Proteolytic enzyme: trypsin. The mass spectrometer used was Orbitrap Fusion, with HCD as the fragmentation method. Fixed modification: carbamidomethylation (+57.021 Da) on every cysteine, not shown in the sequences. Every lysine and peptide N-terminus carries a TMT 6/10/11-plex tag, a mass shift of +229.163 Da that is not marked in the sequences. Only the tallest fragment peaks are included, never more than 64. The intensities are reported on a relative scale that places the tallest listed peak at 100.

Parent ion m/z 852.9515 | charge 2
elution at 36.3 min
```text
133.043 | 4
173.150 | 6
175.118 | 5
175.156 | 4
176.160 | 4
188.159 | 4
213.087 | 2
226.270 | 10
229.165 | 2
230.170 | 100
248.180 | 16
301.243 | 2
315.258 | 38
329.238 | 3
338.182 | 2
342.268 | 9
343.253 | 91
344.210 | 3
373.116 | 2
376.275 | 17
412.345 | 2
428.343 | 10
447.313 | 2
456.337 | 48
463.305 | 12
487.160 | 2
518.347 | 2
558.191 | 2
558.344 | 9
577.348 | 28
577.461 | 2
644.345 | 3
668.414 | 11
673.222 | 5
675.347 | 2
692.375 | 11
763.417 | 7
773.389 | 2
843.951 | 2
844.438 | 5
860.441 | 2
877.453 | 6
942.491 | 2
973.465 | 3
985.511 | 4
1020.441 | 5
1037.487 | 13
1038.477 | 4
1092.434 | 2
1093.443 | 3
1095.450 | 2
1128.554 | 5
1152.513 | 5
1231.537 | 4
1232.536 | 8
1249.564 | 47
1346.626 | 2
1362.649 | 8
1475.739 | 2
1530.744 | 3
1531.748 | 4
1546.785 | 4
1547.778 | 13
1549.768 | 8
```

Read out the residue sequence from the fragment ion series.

Precursor m/z 852.9515, charge 2+, neutral mass 1703.888 Da.

y series from the C-terminal end, starting value H2O + H+ (19.018):
y1 376.275: +357.257 = K(+229.16)
y2 463.305: +87.030 = S
y3 577.348: +114.043 = N
y4 692.375: +115.027 = D
y5 763.417: +71.042 = A
y6 877.453: +114.036 = N
y7 1037.487: +160.034 = C(+57.02)
y8 1152.513: +115.026 = D
y9 1249.564: +97.051 = P
y10 1362.649: +113.085 = L/I
The gap from the last y ion to the whole peptide (MH+) is 342.25, which corresponds to L/I with the terminal +229.16

Take a proton (1.007) as the start and read the b series from the N-terminus:
b1 343.253: +342.246 = L/I with the terminal +229.16
b2 456.337: +113.084 = L/I
b4 668.414: +212.077 = maybe D + P; order not shown
b6 942.491: +274.077 = maybe C(+57.02) + N; order not shown
b(n) 1128.554: +186.063 = maybe W, or A + D, or E + G; order not shown
What is left from the last b ion to MH+ less water: 558.33 = an unresolved gap

Sequence matched: IIPDCNADNSK (theoretical mass 1703.892 Da). Note that the steps do not separate L from I.

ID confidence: 0.99
Ions assigned: 133.043 -> imm(C(cam)), 213.087 -> internal PD, 230.170 -> cleaved tag, 315.258 -> a1, 343.253 -> b1, 373.116 -> internal PDC, 376.275 -> y1, 428.343 -> a2, 456.337 -> b2, 463.305 -> y2, 487.160 -> internal PDCN, 577.348 -> y3, 668.414 -> b4, 673.222 -> internal PDCNAD, 675.347 -> y4-NH3, 692.375 -> y4, 763.417 -> y5, 843.951 -> parent-H2O^2, 844.438 -> parent-NH3^2, 877.453 -> y6, 942.491 -> b6, 1037.487 -> y7, 1128.554 -> b8, 1152.513 -> y8, 1232.536 -> y9-NH3, 1249.564 -> y9, 1362.649 -> y10